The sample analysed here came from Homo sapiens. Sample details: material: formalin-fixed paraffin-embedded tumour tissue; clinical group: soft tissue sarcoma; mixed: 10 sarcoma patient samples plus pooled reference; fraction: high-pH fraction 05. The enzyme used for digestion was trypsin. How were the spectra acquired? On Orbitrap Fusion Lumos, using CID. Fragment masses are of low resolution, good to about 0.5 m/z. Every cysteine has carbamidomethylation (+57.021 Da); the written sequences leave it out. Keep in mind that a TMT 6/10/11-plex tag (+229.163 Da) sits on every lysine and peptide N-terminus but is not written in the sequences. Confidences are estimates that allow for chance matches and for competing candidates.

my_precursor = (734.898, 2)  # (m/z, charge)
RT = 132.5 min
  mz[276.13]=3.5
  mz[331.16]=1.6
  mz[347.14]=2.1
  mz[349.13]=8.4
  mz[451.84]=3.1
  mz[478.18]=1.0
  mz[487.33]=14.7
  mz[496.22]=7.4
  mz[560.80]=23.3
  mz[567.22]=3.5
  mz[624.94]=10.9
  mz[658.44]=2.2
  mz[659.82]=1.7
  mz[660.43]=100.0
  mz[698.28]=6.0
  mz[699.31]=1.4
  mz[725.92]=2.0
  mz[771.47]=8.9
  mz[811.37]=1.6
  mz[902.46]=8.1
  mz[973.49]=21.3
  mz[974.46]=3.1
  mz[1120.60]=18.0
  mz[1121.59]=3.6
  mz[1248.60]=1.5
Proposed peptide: ITDVIMAFQAM
Probability: 99%
Lower-ranked matches: none found
Modifications: only the fixed ones
Cleavages seen: 6 of 10
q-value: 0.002
Source protein: Myosin-11 (MYH11, P35749)
Termini: one end was not made by the enzyme
Order taken from the database: I1-V4, A10-M11
Peak identities: 331.16 [y3-H2O], 349.13 [y3], 478.18 [y4-H2O], 496.22 [y4], 567.22 [y5], 658.44 [b4], 698.28 [y6], 699.31 [y6 13C], 725.92 [precursor-H2O++], 771.47 [b5], 811.37 [y7], 902.46 [b6], 973.49 [b7], 974.46 [b7 13C], 1120.60 [b8], 1121.59 [b8 13C], 1248.60 [b9]